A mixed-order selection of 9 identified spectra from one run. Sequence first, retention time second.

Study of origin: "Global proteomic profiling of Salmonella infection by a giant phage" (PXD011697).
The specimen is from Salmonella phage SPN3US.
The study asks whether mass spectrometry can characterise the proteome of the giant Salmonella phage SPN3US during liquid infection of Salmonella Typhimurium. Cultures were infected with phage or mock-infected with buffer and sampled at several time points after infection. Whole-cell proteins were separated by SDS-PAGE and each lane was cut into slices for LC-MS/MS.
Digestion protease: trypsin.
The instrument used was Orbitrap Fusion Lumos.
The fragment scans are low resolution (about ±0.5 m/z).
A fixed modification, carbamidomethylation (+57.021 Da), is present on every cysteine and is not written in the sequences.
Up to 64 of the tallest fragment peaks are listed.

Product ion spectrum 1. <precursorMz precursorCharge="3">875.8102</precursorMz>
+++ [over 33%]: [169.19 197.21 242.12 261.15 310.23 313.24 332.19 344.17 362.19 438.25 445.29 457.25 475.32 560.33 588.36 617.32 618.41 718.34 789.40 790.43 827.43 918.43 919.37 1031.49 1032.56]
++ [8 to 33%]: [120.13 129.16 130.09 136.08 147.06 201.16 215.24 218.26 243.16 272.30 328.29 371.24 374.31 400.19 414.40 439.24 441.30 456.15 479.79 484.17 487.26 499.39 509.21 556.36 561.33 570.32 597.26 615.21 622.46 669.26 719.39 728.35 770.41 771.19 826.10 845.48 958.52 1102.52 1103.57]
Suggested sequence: METLIVSALQPVIQALEATGDINAK, 99%
Ion assignments: y8 at 789.40; y6 at 617.32; y9 at 918.43; y3 at 332.19; y7 at 718.34; b3-H2O or b6(2+) at 344.17; y10 at 1031.49; b3 at 362.19; b4 at 475.32; b4-H2O at 457.25; y9 isotope at 919.37; b2 at 261.15; b5 at 588.36; y8 isotope at 790.43; y4 at 445.29; y6 isotope at 618.41; y10 isotope at 1032.56; b8-H2O at 827.43; y5 at 560.33; y11 at 1102.52; y2-NH3 at 201.16; y7 isotope at 719.39; y1-H2O at 129.16; y11 isotope at 1103.57; b8 at 845.48; b5-H2O at 570.32; y15(2+) at 770.41; y2 at 218.26; y1 at 147.06; b9 at 958.52; b9(2+) at 479.79
RT (min): 135.0

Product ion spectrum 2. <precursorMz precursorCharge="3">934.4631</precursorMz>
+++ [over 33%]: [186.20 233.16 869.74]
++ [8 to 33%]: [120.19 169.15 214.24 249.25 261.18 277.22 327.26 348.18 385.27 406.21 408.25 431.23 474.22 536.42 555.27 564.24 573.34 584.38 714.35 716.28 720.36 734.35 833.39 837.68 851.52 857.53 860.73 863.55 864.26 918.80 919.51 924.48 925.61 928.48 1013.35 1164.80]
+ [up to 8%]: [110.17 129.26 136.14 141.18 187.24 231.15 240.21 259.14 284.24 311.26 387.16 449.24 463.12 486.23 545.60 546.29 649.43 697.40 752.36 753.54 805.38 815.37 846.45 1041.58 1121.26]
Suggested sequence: NVPYSTDSTVPAASAGELIAHALQM(ox)NK, 99%
Ion assignments: y17(2+) at 869.74; a2 at 186.20; y2 at 261.18; y25(3+) at 863.55; y7 at 857.53; y8 at 928.48; b2 at 214.24; b8 at 864.26; y6 at 720.36; y20(2+) at 1013.35; y3 at 408.25; y23(2+) at 1164.80; y21(3+) at 714.35; b4 at 474.22; y4 at 536.42; y13-H2O(2+) at 697.40; b17-H2O(2+) at 815.37; b3 at 311.26; y5 at 649.43; immonium Y at 136.14; y1-H2O at 129.26; y22(2+) at 1121.26; b8-H2O at 846.45; immonium H at 110.17
RT (min): 88.8

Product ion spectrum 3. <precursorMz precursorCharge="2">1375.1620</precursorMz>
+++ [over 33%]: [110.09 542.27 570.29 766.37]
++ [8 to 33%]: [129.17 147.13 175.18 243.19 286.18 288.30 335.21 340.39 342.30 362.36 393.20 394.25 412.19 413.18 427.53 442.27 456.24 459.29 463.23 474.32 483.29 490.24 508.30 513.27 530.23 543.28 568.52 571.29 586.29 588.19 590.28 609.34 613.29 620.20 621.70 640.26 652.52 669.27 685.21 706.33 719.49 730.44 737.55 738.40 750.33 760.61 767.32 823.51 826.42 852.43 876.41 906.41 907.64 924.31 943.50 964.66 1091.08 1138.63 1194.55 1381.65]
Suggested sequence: DIGFHPVGTGPYQLETWNQTDFVK, 99%
Ion assignments: b5 at 570.29; immonium H at 110.09; a5 at 542.27; b7 at 766.37; y5 at 609.34; y3 at 393.20; y1 at 147.13; y1-H2O at 129.17; y9 at 1138.63; y4 at 508.30; b5 isotope at 571.29; b3 at 286.18; b8 at 823.51; a7 at 738.40; b7 isotope at 767.32; b9-H2O at 906.41; y4-H2O at 490.24; y6 at 737.55
RT (min): 84.8

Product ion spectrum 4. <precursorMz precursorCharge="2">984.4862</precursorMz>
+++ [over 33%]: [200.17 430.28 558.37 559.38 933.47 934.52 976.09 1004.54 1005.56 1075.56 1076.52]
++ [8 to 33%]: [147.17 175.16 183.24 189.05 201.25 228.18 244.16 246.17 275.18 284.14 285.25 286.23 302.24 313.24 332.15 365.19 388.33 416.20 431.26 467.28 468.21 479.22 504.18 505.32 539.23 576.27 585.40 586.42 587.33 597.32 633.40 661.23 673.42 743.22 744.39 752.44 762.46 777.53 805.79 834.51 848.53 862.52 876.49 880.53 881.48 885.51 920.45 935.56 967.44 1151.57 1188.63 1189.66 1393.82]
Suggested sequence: TSLNCGFIAAPYDKPTGR, 99%
Ion assignments: y5 at 558.37; y8 at 933.47; y4 at 430.28; y10 at 1075.56; y9 at 1004.54; y5 isotope at 559.38; y9 isotope at 1005.56; b3-H2O at 284.14; y11 at 1188.63; y4 isotope at 431.26; b5 at 576.27; y1 at 175.16; a4 at 388.33; a7 at 752.44; b4 at 416.20; b3 at 302.24; y6 at 673.42; b2 at 189.05; b6 at 633.40; b8-NH3 at 876.49
RT (min): 60.5

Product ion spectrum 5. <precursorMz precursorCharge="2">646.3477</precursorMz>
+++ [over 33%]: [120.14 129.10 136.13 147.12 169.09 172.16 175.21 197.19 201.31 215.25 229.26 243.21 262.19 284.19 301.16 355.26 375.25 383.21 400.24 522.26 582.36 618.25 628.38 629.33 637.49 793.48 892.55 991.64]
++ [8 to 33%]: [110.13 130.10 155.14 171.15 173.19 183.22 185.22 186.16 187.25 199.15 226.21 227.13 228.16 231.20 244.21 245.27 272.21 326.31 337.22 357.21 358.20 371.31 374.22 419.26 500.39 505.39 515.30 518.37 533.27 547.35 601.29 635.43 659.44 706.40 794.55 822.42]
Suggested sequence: GNEVVSAIFIDK, 99%
Ion assignments: y8 at 892.55; y7 at 793.48; b3 at 301.16; y1-H2O at 129.10; b2 at 172.16; immonium F at 120.14; prec-H2O(2+) at 637.49; y4 at 522.26; y9 at 991.64; y3 at 375.25; y1 at 147.12; b4-NH3 at 383.21; y2 at 262.19; b4 at 400.24; y3-NH3 at 358.20; y3-H2O at 357.21; y6 at 706.40; y4-NH3 at 505.39; y5 at 635.43; y7 isotope at 794.55
RT (min): 70.0

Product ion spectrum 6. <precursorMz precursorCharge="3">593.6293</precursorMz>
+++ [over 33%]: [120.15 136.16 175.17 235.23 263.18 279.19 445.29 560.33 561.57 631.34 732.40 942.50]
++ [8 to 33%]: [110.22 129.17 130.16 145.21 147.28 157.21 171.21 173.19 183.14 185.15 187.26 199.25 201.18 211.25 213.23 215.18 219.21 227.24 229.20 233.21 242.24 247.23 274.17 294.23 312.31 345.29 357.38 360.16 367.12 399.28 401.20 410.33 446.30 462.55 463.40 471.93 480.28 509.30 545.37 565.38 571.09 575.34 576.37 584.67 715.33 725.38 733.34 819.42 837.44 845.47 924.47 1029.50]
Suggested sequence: YVMDLQSPLTADGNVR, 99%
Ion assignments: y7 at 732.40; a2 at 235.23; immonium Y at 136.16; y4 at 445.29; y5 at 560.33; y6 at 631.34; y9 at 942.50; b2 at 263.18; y1 at 175.17; y9(2+) at 471.93; y8 at 845.47; b4 at 509.30; b7-H2O at 819.42; y7-NH3 at 715.33; y10 or b9-H2O at 1029.50; b7 at 837.44; y4 isotope at 446.30; y2 at 274.17
RT (min): 74.1

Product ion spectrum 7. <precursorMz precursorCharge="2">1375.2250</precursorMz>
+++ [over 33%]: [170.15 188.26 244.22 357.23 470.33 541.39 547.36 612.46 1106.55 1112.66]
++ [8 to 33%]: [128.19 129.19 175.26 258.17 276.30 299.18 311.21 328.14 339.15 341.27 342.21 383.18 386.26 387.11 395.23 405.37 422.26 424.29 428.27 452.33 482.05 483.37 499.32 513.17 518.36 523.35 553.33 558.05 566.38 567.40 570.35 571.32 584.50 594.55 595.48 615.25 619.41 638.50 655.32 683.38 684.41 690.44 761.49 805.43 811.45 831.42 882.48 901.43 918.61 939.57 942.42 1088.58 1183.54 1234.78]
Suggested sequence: ENIIAAAQAGASGYVVKPFTAATLEEK, 99%
Ion assignments: y10 at 1106.55; b3 at 357.23; b6 at 612.46; b2 at 244.22; b4 at 470.33; b5 at 541.39; b7 at 683.38; b3-H2O at 339.15; y11 at 1234.78; b5-H2O at 523.35; b8 at 811.45; y3 at 405.37; y5 at 619.41; b9 at 882.48; a6 at 584.50; y6 at 690.44; y1-H2O at 129.19; y2 at 276.30; y4 at 518.36; y7 at 761.49; b4-H2O at 452.33; b10 at 939.57; b7 isotope at 684.41
RT (min): 89.1

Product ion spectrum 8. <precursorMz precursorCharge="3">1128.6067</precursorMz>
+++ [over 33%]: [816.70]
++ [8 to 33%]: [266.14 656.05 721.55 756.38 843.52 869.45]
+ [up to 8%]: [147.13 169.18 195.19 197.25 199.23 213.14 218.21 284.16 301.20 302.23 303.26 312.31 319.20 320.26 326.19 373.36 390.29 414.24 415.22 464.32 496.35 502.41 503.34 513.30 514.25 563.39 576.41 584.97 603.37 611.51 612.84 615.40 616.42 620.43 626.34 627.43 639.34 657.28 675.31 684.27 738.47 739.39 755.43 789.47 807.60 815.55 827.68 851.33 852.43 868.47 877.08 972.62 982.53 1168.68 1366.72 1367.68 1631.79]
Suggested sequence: KRPEQPALATFAMPDVPPAPTPVEPAVSVATAK, 99%
Ion assignments: y17(2+) at 816.70; b12(2+) at 656.05; y9 at 843.52; b13(2+) at 721.55; y12 at 1168.68; y14 at 1366.72; b7-H2O at 789.47; y4 at 390.29; b16(2+) at 877.08; b5 at 639.34; y3-H2O at 301.20; y10 at 972.62; y6 at 576.41; y2 at 218.21; y17 at 1631.79; y14 isotope at 1367.68; y3 at 319.20; b9(2+) at 496.35; y1 at 147.13; b11(2+) at 620.43
RT (min): 82.8

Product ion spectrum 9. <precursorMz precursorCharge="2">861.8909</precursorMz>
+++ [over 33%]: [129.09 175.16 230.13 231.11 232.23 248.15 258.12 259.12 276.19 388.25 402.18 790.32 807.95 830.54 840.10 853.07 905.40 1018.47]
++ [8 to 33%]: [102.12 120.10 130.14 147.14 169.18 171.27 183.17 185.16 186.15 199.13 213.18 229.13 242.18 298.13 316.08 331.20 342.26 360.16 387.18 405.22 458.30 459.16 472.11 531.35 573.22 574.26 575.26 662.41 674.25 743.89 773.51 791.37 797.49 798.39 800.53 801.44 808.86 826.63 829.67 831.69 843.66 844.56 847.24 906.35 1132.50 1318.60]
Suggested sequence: QFEADNIDQMEAVGR, 99%
Ion assignments: y8 at 905.40; prec-H2O(2+) at 853.07; y4 at 402.18; y7 at 790.32; a2 at 248.15; y1 at 175.16; b2-NH3 at 259.12; b2 at 276.19; b3-NH3 at 388.25; b2-H2O at 258.12; y9 at 1018.47; y6 at 662.41; y10 at 1132.50; b4-NH3 at 459.16; y3 at 331.20; y5 at 531.35; b5-H2O at 573.22; y12 at 1318.60; b3-H2O at 387.18; immonium F at 120.10; b3 at 405.22; b4-H2O at 458.30; y8 isotope at 906.35; y7 isotope at 791.37
RT (min): 61.0